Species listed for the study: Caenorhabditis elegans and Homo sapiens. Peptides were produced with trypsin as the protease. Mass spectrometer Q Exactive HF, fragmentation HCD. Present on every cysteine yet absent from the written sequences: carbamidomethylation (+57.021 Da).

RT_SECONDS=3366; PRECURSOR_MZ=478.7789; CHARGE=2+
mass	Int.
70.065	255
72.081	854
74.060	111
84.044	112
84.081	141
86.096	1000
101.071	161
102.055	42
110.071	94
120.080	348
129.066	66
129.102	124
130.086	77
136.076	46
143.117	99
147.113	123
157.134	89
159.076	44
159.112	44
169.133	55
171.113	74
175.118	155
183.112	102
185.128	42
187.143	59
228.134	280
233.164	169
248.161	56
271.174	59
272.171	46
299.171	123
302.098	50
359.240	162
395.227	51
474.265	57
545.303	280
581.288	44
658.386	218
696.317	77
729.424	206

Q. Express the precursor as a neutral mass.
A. 955.543 Da; that is (m/z − 1.00728) times 2.

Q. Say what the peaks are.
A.
175.118 y1
359.240 y3
474.265 y4
545.303 y5
658.386 y6
729.424 y7
129.066 b2
228.134 b3
299.171 b4
271.174 y2-NH3
101.071 a2
143.117 int. AV-CO
157.134 int. AI-CO
171.113 int. AV
185.128 int. AI
72.081 imm. V
86.096 imm. L/I

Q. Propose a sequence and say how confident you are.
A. GAVAIADAIR (confident)

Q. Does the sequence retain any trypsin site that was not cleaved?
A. The peptide contains none.

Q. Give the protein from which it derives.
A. Ran GTPase-activating protein 1 (RANGAP1, P46060, Homo sapiens), residues 280 to 289.

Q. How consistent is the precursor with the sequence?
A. A theoretical m/z of 478.7798 puts the error at -1.9 ppm.